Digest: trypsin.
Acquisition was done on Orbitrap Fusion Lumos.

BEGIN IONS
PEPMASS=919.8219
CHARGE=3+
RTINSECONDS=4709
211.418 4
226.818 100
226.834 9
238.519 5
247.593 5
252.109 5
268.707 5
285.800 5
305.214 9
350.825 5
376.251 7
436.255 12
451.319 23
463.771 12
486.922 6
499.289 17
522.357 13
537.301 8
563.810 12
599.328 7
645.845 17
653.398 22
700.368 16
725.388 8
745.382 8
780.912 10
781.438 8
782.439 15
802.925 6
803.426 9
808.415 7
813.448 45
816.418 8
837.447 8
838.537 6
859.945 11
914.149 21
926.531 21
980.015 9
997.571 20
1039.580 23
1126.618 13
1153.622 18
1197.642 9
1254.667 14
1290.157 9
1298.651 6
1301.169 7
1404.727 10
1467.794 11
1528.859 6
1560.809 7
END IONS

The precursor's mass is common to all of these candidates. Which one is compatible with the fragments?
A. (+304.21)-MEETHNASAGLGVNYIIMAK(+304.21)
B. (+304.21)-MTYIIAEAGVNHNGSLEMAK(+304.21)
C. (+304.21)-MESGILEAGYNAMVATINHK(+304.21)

(+304.21)-MTYIIAEAGVNHNGSLEMAK(+304.21), choice B. b and y ions matched in the spectrum: 4 for A, 23 for B and 2 for C.

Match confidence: 99%
Explained peaks:
813.45	b4
451.32	y1
1039.58	y7
653.40	y3
926.53	b5
914.15	precursor-NH3³⁺
997.57	b6
1153.62	y8
645.85	y9²⁺
700.37	b3
782.44	y4
1254.67	b9
1126.62	b7
522.36	y2
436.26	b1
1467.79	b11
859.95	b13²⁺
780.91	y12²⁺
1404.73	y10
305.21	intact tag
980.02	b16-NH3²⁺
803.43	b12²⁺ M+1
1197.64	b8
816.42	y13²⁺
537.30	b2
1560.81	y12
802.93	b12²⁺
252.11	internal-NH